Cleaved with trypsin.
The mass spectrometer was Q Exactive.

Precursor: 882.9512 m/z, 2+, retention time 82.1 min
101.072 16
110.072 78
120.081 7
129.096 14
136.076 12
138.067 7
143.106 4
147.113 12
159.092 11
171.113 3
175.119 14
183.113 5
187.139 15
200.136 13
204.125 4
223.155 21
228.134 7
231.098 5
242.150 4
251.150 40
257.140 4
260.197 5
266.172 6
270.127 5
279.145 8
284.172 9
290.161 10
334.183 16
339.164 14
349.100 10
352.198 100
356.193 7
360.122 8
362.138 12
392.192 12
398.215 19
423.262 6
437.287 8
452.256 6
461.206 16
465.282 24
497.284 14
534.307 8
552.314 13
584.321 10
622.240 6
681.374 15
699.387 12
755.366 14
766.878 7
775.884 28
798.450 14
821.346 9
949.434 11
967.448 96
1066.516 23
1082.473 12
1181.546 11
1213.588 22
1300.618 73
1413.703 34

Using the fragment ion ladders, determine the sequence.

The precursor m/z of 882.9512 at charge 2+ translates to a neutral mass of 1763.888 Da.

We read the y series from the C-terminus, starting from water plus a proton (19.018):
y1 147.113: +128.095 = K
y2 284.172: +137.059 = H
y 398.215: +114.043 = a gap consistent with N, or G + G
y 497.284: +99.069 = V
y 755.366: +258.082 = a gap consistent with E + E
y 967.448: +212.082 = a gap (could be D + P, in either order)
y 1066.516: +99.068 = V
y 1213.588: +147.072 = F
y 1300.618: +87.030 = S
y 1413.703: +113.085 = L/I
Taking the last y ion from MH+ leaves 351.19 = an unresolved gap

b series read N-terminus first; origin at a proton (1.007):
b 352.198: +351.191 = an unresolved gap
b 465.282: +113.084 = L/I
b 552.314: +87.032 = S
b 699.387: +147.073 = F
b 798.450: +99.063 = V

The steps fix (351.191 Da)LSFV(212.082 Da)(258.082 Da)V(114.043 Da)HK, where a mass stands for residues that they leave open. L stands for leucine or isoleucine, which have the same mass.

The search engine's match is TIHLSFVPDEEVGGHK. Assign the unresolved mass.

351.191 = TIH (calculated 351.191)
212.082 = PD (calculated 212.080)
258.082 = EE (calculated 258.085)
114.043 = GG (calculated 114.043)
Calculated mass 1763.884 Da; observed 1763.888 Da.

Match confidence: confident
Matched peaks:
- 147.11: y1 +K
- 284.17: y2 +H
- 398.22: y4 +GG
- 497.28: y5 +V
- 755.37: y7 +EE
- 967.45: y9 +PD
- 1066.52: y10 +V
- 1213.59: y11 +F
- 1300.62: y12 +S
- 1413.70: y13 +L
- 775.88: y14 2+ +H
- 352.20: b3 +TIH
- 465.28: b4 +L
- 552.31: b5 +S
- 699.39: b6 +F
- 798.45: b7 +V
- 949.43: y9-H2O
- 766.88: y14-H2O 2+
- 534.31: b5-H2O
- 681.37: b6-H2O
- 437.29: a4
- 223.16: IH-CO internal
- 251.15: IH internal
- 110.07: imm H
- 120.08: imm F